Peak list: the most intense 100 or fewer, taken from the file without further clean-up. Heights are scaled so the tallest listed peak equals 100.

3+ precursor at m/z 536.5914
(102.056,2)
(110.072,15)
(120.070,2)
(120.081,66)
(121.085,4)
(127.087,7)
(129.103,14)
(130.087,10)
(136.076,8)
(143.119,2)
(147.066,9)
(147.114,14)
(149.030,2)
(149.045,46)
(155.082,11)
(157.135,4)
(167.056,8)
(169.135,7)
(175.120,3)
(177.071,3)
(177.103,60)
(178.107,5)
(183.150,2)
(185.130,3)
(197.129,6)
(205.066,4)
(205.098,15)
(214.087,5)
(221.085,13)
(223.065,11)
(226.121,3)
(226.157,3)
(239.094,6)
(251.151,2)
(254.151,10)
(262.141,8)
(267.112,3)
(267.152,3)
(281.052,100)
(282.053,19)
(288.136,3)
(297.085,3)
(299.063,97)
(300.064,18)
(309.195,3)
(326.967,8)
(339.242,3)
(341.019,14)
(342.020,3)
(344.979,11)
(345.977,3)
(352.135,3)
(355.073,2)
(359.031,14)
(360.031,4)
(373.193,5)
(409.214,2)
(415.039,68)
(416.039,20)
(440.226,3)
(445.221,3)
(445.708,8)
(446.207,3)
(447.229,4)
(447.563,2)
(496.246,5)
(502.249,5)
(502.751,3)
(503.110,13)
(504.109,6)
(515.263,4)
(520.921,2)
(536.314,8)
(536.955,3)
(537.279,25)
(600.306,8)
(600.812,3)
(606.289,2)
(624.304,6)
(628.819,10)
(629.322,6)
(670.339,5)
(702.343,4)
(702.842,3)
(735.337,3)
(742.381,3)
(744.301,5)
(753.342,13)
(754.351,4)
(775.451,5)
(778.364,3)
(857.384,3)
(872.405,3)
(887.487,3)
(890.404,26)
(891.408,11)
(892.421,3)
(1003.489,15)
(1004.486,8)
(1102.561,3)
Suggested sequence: GFM[+15.9949]GPVIHEQSFDK
Match confidence: 99%
Mods: oxidation on M3 | Formula: C72H106N18O22S | Mass error: +4.6 ppm | Cleavages seen: 12 of 13 | Source protein: Delta-1-pyrroline-5-carboxylate dehydrogenase, mitochondrial (PUT2, P07275) | Organism: Saccharomyces cerevisiae | Observed mass: 1606.752 Da | Stretches of unproven order: G1-F2
Fragment annotation: 147.114 = y1; 262.141 = y2; 409.214 = y3; 496.246 = y4; 624.304 = y5; 753.342 = y6; 890.404 = y7; 445.708 = y7^2; 1003.489 = y8; 502.249 = y8^2; 1102.561 = y9; 600.306 = y10^2; 628.819 = y11^2; 702.343 = y12^2; 205.098 = b2; 352.135 = b3; 129.103 = y1-18; 130.087 = y1-17; 606.289 = y5-18; 735.337 = y6-18; 872.405 = y7-18; 670.339 = y12-64^2; 288.136 = b3-64; 177.103 = a2; 515.263 = p-64^3; 254.151 = int. GPV; 102.056 = imm. E; 110.072 = imm. H; 120.081 = imm. F; 121.085 = imm. F iso1; 178.107 = a2 iso1; 446.207 = y7^2 iso1; 502.751 = y8^2 iso1; 600.812 = y10^2 iso1; 629.322 = y11^2 iso1; 702.842 = y12^2 iso1; 754.351 = y6 iso1; 891.408 = y7 iso1; 1004.486 = y8 iso1

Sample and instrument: Biological source: Saccharomyces cerevisiae. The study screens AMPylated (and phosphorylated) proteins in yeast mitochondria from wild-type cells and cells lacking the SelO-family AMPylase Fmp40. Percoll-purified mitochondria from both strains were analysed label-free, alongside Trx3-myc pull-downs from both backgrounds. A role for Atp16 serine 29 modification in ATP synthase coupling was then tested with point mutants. Recorded for this sample: material: mitochondria; genotype: fmp40 deletion; method: Orbitrap Exploris 480, DDA positive mode. Proteins were proteolysed with trypsin. Fragmentation technique: HCD.